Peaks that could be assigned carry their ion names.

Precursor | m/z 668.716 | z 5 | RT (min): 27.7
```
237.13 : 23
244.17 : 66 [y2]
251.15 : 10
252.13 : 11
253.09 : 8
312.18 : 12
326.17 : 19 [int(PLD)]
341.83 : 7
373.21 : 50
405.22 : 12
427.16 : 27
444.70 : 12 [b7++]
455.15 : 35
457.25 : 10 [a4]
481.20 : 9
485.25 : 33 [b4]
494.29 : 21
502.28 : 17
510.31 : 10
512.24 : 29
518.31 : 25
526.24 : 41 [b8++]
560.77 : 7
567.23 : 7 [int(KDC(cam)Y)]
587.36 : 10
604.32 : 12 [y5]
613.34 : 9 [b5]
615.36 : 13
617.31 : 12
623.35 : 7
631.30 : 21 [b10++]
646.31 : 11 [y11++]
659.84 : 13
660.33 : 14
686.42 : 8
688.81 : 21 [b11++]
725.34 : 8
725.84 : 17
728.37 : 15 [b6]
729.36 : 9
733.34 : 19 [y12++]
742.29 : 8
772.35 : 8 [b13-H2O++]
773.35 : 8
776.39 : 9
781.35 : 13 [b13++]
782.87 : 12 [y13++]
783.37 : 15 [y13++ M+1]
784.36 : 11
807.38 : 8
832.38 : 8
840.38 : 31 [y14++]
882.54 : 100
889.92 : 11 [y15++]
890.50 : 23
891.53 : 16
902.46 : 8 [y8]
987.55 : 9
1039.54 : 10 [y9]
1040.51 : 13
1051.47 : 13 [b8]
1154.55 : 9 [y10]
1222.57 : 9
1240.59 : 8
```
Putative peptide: RDNVKDC(cam)YPLDGQVDVC(pam)HDHGQIC(cam)SLPK [fairly confident, 90%]
Modified residues: carbamidomethylation on C7, propionamide on C17 and carbamidomethylation on C24; Elemental formula: C139H219N43O47S3; Theoretical neutral mass: 3338.5231 Da; Bonds covered: 17 of 27

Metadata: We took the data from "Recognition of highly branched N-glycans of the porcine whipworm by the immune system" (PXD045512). The sample was obtained from Trichuris suis. Enzyme used for proteolysis: trypsin. Acquisition instrument: Q Exactive.